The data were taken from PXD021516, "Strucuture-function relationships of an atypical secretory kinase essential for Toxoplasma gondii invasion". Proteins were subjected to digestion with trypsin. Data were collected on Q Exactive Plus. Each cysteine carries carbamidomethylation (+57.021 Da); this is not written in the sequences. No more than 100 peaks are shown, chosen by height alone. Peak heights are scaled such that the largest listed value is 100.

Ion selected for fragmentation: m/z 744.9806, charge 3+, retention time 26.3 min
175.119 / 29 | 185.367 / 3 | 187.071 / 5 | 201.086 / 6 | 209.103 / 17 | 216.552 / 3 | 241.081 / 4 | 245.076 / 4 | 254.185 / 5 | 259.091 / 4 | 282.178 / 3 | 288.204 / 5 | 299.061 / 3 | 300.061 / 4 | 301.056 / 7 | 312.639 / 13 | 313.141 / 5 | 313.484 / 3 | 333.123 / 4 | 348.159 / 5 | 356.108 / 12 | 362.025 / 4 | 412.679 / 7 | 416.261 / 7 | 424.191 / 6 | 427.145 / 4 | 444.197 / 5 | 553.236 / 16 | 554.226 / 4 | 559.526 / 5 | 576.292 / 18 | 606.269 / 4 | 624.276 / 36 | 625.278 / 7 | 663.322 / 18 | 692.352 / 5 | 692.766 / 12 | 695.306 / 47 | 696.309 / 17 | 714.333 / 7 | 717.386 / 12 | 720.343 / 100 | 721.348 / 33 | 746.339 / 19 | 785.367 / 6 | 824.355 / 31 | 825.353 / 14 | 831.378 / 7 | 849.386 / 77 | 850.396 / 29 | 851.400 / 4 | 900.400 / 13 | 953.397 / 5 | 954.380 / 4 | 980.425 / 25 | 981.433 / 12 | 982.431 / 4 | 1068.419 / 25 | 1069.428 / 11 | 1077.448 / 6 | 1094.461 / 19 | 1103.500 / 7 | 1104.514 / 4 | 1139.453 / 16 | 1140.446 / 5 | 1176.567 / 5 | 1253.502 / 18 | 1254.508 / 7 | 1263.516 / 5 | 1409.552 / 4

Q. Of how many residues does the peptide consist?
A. 20 residues in total.

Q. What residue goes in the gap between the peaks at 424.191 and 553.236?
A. Observed difference: 129.045. Matching residue: glutamate (E). Residue mass: 129.043.

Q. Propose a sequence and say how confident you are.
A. HASQEAAEEDANMEGSCQIR (0.99)

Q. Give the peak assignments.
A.
- y(6), 720.343
- y(7), 849.386
- b(7), 695.306
- b(6), 624.276
- y(6) iso1, 721.348
- b(8), 824.355
- y(7) iso1, 850.396
- y(1), 175.119
- y(8), 980.425
- b(10), 1068.419
- y(9), 1094.461
- y(5), 663.322
- y(4), 576.292
- b(12), 1253.502
- b(7) iso1, 696.309
- b(2), 209.103
- b(5), 553.236
- b(11), 1139.453
- b(8) iso1, 825.353
- b(6) 2+, 312.639
- b(13) 2+, 692.766
- y(8) iso1, 981.433
- b(10) iso1, 1069.428
- b(12) iso1, 1254.508
- b(8) 2+, 412.679
- y(7)-H2O, 831.378
- y(3), 416.261
- b(6) iso1, 625.278
- y(9)-NH3, 1077.448
- internal EA, 201.086
- b(4), 424.191
- b(9), 953.397
- internal DA, 187.071
- y(11)-NH3, 1263.516
- b(6) 2+ iso1, 313.141
- y(2), 288.204
- b(7) 2+, 348.159
- y(8) iso2, 982.431
- b(6)-H2O, 606.269
- internal ED, 245.076
- internal EE, 259.091
- y(7) iso2, 851.400
- y(12), 1409.552
- internal EE-H2O, 241.081

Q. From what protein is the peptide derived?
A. P21-carboxy-terminal region-binding protein (TGGT1_228490, S7UXF2), residues 342 to 361.